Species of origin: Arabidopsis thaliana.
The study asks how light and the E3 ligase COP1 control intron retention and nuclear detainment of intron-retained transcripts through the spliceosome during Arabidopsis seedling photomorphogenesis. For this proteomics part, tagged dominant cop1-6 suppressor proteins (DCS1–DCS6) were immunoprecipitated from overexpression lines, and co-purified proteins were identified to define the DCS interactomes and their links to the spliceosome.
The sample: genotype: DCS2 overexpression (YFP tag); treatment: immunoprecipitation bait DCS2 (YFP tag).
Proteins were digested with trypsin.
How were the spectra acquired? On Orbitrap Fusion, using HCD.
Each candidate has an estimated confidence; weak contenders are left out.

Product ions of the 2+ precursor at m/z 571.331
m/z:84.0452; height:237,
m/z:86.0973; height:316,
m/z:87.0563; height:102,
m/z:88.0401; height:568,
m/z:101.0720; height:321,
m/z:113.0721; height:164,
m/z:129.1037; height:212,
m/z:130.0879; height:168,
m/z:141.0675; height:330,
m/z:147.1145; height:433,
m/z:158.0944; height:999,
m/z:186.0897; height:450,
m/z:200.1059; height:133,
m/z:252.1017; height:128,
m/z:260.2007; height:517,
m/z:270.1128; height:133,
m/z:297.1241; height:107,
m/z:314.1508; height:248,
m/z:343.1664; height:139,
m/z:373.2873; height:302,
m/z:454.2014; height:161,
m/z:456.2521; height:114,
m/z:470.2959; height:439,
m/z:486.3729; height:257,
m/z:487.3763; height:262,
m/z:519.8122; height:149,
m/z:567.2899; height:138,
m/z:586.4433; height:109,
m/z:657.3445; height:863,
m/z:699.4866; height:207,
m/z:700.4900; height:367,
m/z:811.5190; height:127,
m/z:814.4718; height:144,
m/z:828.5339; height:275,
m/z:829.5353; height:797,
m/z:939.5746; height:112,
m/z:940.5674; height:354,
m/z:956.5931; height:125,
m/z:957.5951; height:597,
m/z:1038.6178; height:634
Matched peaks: 147.11 y1 +K, 260.20 y2 +L, 373.29 y3 +I, 486.37 y4 +L, 699.49 y6 +NV, 828.53 y7 +E, 956.59 y8 +Q, 186.09 b2 +NA, 314.15 b3 +Q, 129.10 y1-H2O, 130.09 y1-NH3, 939.57 y8-NH3, 297.12 b3-NH3, 87.06 a1, 158.09 a2, 343.17 int ENV, 456.25 int ENVL, 84.05 E-H2O immonium, 86.10 L/I immonium, 101.07 Q immonium
Proposed sequence: NAQENVLILK
Reliability: 0.99
Molecular formula: C50H88N14O16
Monoisotopic mass: 1140.6503 Da
Share of listed intensity explained: 46%
Backbone bonds with an ion: 7 of 9
Order not shown by the fragments: N1-A2, N5-V6